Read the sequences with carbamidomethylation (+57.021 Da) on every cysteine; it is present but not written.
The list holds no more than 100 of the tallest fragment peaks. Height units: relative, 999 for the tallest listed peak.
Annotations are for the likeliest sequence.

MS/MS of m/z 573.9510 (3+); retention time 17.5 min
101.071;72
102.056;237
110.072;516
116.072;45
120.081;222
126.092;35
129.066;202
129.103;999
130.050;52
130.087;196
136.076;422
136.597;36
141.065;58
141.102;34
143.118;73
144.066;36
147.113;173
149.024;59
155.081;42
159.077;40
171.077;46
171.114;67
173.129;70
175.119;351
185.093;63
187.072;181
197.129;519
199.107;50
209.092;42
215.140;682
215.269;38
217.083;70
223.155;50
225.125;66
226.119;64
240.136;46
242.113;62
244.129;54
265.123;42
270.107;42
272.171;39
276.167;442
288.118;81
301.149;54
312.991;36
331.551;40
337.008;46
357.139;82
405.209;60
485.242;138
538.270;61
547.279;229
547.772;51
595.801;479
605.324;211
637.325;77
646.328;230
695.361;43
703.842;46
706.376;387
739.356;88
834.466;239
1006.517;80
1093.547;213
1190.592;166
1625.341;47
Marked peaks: 102.056: a1, 159.077: internal AD-CO, 171.114: internal TP-CO, 175.119: y1, 185.093: internal PS, 187.072: internal AD, 199.107: internal TP, 215.140: a2, 217.083: internal DT, 225.125: b2-H2O, 242.113: internal PSG, 244.129: internal DK, 270.107: internal ADT-H2O, 276.167: y2, 288.118: internal ADT, 301.149: internal GDK, 357.139: internal PSGD, 405.209: y3, 538.270: y10-H2O²⁺, 547.279: y10²⁺, 595.801: y11²⁺, 605.324: y5, 637.325: y12-H2O²⁺, 646.328: y12²⁺, 703.842: y13²⁺, 706.376: y6, 739.356: y14²⁺, 834.466: y7, 1006.517: y9, 1093.547: y10, 1190.592: y11
Top candidate: EIADTPSGDKTSLETR (0.99)
PTMs: none
Elemental formula: C70H118N20O30
Matched intensity: 53%
Measured neutral mass: 1718.831 Da

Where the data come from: The biological source of the sample is Homo sapiens. Precursors were fragmented using HCD.